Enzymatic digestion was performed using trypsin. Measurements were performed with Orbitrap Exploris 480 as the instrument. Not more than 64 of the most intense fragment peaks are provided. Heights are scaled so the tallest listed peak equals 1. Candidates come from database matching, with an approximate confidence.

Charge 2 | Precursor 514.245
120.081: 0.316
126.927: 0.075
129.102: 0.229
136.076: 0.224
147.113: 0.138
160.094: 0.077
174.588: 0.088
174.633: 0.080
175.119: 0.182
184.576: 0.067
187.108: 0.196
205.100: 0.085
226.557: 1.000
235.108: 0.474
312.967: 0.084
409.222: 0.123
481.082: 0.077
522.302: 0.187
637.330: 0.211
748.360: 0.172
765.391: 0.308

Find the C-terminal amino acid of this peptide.
Arginine [R].

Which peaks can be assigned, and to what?
y1 (175.119), y3 (409.222), y4 (522.302), y5 (637.330), y6 (765.391), y6-NH3 (748.360), a2 (235.108), imm F (120.081), imm Y (136.076)

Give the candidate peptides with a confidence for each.
DFQDLYAR - 99%

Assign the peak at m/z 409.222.
m/z 409.222 is y3: the last 3 residues (YAR), charge 1+.

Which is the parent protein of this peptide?
Dienelactone hydrolase domain-containing protein (FOMPIDRAFT_1113931, S8EH26, Fomitopsis schrenkii), residues 244 to 251.

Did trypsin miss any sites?
No site was missed.